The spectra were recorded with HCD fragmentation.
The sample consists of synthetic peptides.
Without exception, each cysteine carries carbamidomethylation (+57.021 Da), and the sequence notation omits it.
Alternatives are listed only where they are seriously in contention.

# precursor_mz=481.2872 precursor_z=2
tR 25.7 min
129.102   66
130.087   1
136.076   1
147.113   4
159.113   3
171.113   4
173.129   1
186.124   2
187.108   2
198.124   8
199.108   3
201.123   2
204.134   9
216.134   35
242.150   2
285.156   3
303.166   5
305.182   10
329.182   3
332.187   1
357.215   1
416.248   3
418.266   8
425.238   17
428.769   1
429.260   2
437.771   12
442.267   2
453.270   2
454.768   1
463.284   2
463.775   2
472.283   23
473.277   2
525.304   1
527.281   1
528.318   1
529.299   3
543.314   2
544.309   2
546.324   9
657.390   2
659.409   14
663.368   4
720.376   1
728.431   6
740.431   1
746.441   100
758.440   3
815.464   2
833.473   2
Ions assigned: 147.113 y1 | 204.134 y2 | 305.182 y3 | 418.266 y4 | 546.324 y5 | 659.409 y6 | 746.441 y7 | 437.771 y8^2 | 216.134 b2 | 303.166 b3 | 416.248 b4 | 544.309 b5 | 657.390 b6 | 758.440 b7 | 815.464 b8 | 129.102 y1-H2O | 130.087 y1-NH3 | 186.124 y2-H2O | 187.108 y2-NH3 | 201.123 y4-NH3^2 | 528.318 y5-H2O | 529.299 y5-NH3 | 728.431 y7-H2O | 428.769 y8-H2O^2 | 429.260 y8-NH3^2 | 198.124 b2-H2O | 199.108 b2-NH3 | 285.156 b3-H2O | 527.281 b5-NH3 | 740.431 b7-H2O | 472.283 parent-H2O^2 | 242.150 internal-LQ | 329.182 internal-SLQ | 442.267 internal-SLQL
Best match: SKSLQLTGK, probability 99%
Error: -0.6 ppm
Matched intensity: 88%
Bond coverage: 8 of 8
Precursor neutral mass: 960.560 Da